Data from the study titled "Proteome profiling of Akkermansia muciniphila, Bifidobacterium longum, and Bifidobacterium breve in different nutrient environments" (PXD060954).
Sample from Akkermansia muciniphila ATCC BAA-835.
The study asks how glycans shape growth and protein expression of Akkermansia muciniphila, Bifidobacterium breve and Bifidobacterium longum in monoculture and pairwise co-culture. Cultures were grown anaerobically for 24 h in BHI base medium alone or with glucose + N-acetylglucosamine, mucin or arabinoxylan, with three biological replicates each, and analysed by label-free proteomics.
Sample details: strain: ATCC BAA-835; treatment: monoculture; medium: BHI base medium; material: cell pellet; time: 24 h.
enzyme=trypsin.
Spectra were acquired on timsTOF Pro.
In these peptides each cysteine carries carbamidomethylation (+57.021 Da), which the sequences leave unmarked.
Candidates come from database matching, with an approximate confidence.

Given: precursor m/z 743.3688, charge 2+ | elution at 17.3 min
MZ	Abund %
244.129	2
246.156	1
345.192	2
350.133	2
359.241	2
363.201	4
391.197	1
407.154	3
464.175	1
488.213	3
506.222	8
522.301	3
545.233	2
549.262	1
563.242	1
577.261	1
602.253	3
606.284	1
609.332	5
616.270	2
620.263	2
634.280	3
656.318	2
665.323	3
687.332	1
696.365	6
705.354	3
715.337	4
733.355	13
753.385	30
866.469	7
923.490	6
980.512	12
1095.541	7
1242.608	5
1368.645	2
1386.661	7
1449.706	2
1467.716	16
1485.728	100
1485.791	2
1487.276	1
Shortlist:
1. VGSFDGGLGSSYLAR | very high
Calculated mass: 1484.7260 Da
Backbone bonds with an ion: 13 of 14
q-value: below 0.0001
Neutral mass: 1484.723 Da
Residues the ladder does not order: A14-R15
Peak identities: 1485.728: prec, 753.385: y7, 733.355: b8, 980.512: y10, 506.222: b5, 1095.541: y11, 866.469: y8, 1386.661: y14, 696.365: y6, 923.490: y9, 1242.608: y12, 609.332: y5, 363.201: a4, 715.337: b8-H2O, 705.354: a8, 488.213: b5-H2O, 407.154: internal GSFD, 665.323: y13^2, 602.253: b7-H2O, 522.301: y4, 545.233: b6-H2O, 620.263: b7, 244.129: b3, 359.241: y3, 1368.645: y14-H2O, 350.133: internal SFD, 656.318: y13-H2O^2, 391.197: b4, 246.156: y2, 563.242: b6